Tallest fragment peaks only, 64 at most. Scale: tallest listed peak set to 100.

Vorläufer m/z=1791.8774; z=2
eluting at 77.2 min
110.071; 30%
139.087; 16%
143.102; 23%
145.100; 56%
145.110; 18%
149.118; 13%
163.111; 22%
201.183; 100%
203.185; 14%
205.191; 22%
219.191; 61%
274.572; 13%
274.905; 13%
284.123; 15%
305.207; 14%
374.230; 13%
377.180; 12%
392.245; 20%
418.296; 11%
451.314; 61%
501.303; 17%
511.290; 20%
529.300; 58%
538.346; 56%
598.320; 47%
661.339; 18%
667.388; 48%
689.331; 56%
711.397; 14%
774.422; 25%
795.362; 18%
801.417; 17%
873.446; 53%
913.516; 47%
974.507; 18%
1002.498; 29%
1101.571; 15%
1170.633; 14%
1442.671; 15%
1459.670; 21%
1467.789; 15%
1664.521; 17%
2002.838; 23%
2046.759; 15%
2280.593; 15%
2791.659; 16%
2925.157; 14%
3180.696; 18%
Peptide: (+304.21)-SHC(+57.02)IAEVENDEMPADLPSLAADFVESK(+304.21), probability 0.99
Modified residues: an iTRAQ 8-plex tag on the N-terminus, carbamidomethylation on C3 and an iTRAQ 8-plex tag on K27; Chemical formula: C140[13C]14H244N38[15N]2O53S2; Calculated monoisotopic mass: 3581.7479 Da; Matched intensity: 48%; Bonds covered: 14 of 26; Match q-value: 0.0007; Organism: Homo sapiens; Measured neutral mass: 3581.740 Da
Interpreted peaks:
110.071; 30% immonium H
139.087; 16% n/a
143.102; 23% n/a
145.100; 56% n/a
145.110; 18% n/a
149.118; 13% n/a
163.111; 22% n/a
201.183; 100% n/a
203.185; 14% n/a
205.191; 22% n/a
219.191; 61% n/a
274.572; 13% n/a
274.905; 13% n/a
284.123; 15% int PAD
305.207; 14% n/a
374.230; 13% n/a
377.180; 12% n/a
392.245; 20% b1
418.296; 11% n/a
451.314; 61% y1
501.303; 17% a2
511.290; 20% b2-H2O
529.300; 58% b2
538.346; 56% y2
598.320; 47% n/a
661.339; 18% a3
667.388; 48% y3
689.331; 56% b3
711.397; 14% n/a
774.422; 25% n/a
795.362; 18% n/a
801.417; 17% n/a
873.446; 53% b5
913.516; 47% y5
974.507; 18% n/a
1002.498; 29% b6
1101.571; 15% b7
1170.633; 14% y8
1442.671; 15% n/a
1459.670; 21% b10
1467.789; 15% y11
1664.521; 17% n/a
2002.838; 23% b15
2046.759; 15% n/a
2280.593; 15% n/a
2791.659; 16% n/a
2925.157; 14% n/a
3180.696; 18% n/a

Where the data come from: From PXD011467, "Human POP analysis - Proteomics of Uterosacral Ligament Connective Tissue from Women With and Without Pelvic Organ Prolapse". Organism(s): Homo sapiens. The sample: material: uterosacral ligament connective tissue. The proteins were cleaved with trypsin. Instrument = Q Exactive.